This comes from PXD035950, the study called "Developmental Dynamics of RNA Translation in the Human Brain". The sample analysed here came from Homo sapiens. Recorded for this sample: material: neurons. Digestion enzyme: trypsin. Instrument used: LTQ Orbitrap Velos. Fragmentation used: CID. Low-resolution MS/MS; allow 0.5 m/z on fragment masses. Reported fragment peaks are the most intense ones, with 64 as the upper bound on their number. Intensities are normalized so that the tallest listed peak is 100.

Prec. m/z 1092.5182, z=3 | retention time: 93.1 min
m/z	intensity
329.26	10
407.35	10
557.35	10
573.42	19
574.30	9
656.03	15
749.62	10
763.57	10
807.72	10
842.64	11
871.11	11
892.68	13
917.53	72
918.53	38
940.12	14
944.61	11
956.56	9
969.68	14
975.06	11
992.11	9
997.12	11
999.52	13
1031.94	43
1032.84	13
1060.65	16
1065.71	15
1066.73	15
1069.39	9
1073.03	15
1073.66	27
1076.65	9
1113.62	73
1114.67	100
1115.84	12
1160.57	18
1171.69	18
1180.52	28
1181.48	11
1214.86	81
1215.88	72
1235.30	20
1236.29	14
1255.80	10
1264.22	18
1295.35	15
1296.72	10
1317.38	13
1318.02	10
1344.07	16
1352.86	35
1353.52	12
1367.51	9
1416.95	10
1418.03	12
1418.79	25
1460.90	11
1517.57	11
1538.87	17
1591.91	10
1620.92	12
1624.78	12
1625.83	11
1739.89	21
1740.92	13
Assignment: AAADLMAYC(triox)EAHAKEDPLLTPVPASENPFR
Match probability: 35%
Peaks accounted for: y6 749.62 | y8 917.53 | y10 1113.62 | y10++ 557.35 | y11 1214.86 | y22++ 1235.30 | y25++ 1418.03 | b4 329.26 | b6 573.42 | b18++ 975.06 | b19++ 1031.94 | b22++ 1180.52 | b24++ 1264.22 | y9-NH3 999.52 | b20-H2O++ 1073.03 | b6 M+1 574.30 | y11 M+1 1215.88